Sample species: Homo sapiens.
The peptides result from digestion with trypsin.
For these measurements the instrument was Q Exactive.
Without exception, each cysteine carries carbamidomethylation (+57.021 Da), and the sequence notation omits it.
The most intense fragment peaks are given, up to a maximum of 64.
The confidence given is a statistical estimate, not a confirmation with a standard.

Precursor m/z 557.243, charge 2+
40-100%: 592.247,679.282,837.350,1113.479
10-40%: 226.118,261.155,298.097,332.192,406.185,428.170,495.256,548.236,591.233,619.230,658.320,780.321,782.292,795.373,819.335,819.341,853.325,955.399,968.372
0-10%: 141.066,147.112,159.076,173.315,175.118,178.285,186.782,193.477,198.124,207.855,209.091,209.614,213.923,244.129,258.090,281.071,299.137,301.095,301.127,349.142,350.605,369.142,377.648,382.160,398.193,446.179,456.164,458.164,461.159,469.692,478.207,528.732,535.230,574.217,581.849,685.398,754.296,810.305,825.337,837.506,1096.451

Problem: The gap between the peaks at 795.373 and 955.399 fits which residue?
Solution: The peaks are 160.026 apart, matching cysteine (C) with carbamidomethylation with residue mass 160.031.

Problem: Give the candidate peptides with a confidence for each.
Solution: GTCHYYANK, probability 0.99

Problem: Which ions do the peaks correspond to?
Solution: 147.112 y1, 261.155 y2, 332.192 y3, 495.256 y4, 658.320 y5, 795.373 y6, 398.193 y6 2+, 955.399 y7, 478.207 y7 2+, 528.732 y8 2+, 159.076 b2, 456.164 b4, 619.230 b5, 782.292 b6, 853.325 b7, 244.129 y2-NH3, 469.692 y7-NH3 2+, 141.066 b2-H2O, 301.095 b3-H2O, 428.170 a4, 591.233 a5, 754.296 a6, 825.337 a7, 548.236 precursor-H2O 2+, 1113.479 precursor, 461.159 int(CHY), 535.230 int(HYYA)

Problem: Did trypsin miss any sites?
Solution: No missed cleavages.

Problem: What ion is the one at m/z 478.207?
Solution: The peak at m/z 478.207 is the ion y7 2+, which here means the last 7 residues (CHYYANK), charge 2+.